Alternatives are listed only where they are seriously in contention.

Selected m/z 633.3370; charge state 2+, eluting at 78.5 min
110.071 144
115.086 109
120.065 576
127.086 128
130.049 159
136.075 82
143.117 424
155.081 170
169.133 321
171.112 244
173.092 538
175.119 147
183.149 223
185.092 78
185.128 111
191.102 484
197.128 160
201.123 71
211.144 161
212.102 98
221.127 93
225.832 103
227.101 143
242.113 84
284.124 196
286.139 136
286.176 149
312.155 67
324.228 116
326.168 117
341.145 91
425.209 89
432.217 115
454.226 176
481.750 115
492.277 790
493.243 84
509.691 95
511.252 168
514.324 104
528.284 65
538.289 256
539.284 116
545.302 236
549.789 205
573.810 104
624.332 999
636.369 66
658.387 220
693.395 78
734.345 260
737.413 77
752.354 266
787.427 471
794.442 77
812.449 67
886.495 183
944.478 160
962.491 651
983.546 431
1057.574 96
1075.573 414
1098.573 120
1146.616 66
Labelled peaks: y1 +T at 120.07, y2 +A at 191.10, y5 +PLL at 514.32, y9 at 812.45, b2 +LG at 171.11, b5 +GPE at 454.23, b6 +G at 511.25, b9 +PGS at 752.35, b11 +PL at 962.49, b12 +L at 1075.57, b13 +A at 1146.62, y2-H2O at 173.09, y3-H2O at 286.18, y8-H2O at 737.41, y9-H2O at 794.44, b6-H2O at 493.24, b9-H2O at 734.35, b11-H2O at 944.48, b12-H2O at 1057.57, a2 at 143.12, parent-H2O++ at 624.33, int. GP-CO at 127.09, int. GP at 155.08, int. PL-CO at 183.15, int. SP at 185.09, int. LA at 185.13, int. PL at 211.14, int. GGP at 212.10, int. PE at 227.10, int. PGS at 242.11, int. GPE at 284.12, int. PLL at 324.23, int. GGPE at 341.15
ID: LGGPEGPGSPLLAT (0.99)
Molecular formula: C56H92N14O19
Precursor mass error: -5.4 ppm
Share of listed intensity explained: 58%
Backbone bonds with an ion: 7 of 13
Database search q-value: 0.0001
Order not fixed by the main ion series: L1-G2, G3-E5, P7-S9, P10-L11

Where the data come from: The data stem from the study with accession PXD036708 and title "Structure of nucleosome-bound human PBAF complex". Species of origin: Homo sapiens. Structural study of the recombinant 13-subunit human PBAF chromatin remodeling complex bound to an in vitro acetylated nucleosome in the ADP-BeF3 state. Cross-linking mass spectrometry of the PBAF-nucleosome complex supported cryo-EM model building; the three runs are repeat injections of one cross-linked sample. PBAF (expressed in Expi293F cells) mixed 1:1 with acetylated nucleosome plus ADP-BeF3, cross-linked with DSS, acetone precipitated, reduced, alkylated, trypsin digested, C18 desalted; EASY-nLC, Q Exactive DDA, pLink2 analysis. Conditions of this sample: strain: Expi293F; material: purified recombinant PBAF complex bound to acetylated nucleosome; treatment: DSS cross-linking with ADP-BeF3. The sample was digested using trypsin. MS/MS on Q Exactive, fragmentation by HCD.